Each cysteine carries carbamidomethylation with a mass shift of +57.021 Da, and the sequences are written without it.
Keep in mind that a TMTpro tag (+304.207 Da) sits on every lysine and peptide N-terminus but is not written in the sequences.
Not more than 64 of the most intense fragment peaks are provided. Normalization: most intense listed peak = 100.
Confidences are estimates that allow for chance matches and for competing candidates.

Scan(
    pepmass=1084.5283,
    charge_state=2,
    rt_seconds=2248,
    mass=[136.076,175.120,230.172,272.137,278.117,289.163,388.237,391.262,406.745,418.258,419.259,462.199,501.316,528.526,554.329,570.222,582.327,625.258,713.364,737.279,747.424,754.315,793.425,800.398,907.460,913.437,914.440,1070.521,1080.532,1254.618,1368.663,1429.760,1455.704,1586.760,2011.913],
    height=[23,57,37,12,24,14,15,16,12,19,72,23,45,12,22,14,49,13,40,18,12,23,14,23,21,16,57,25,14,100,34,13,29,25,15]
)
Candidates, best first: {"NYMSNPSYNYEIVNR": "near certain, 99%"}
Modified residues: only the fixed ones
Chemical formula: C89[13C]7H143N23[15N]2O30S
Calculated monoisotopic mass: 2167.0329 Da
Explained intensity: 76%
Backbone bonds with an ion: 12 of 14
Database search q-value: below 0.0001
Neutral mass: 2167.042 Da
Residues the ladder does not order: P6-S7, Y10-E11
Ion assignments: 175.12 [y1] | 289.16 [y2] | 388.24 [y3] | 501.32 [y4] | 793.43 [y6] | 907.46 [y7] | 1070.52 [y8] | 1254.62 [y10] | 1368.66 [y11] | 1455.70 [y12] | 419.26 [b1] | 582.33 [b2] | 713.36 [b3] | 800.40 [b4] | 914.44 [b5] | 272.14 [y2-NH3] | 391.26 [a1] | 554.33 [a2] | 278.12 [YN internal] | 462.20 [NPSY internal] | 570.22 [YNYE internal] | 136.08 [immonium Y]

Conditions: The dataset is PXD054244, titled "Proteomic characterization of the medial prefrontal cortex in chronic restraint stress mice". The sample was taken from Mus musculus. Sample conditions: material: medial prefrontal cortex. Peptides were generated by digestion with trypsin. Which instrument? Orbitrap Fusion Lumos.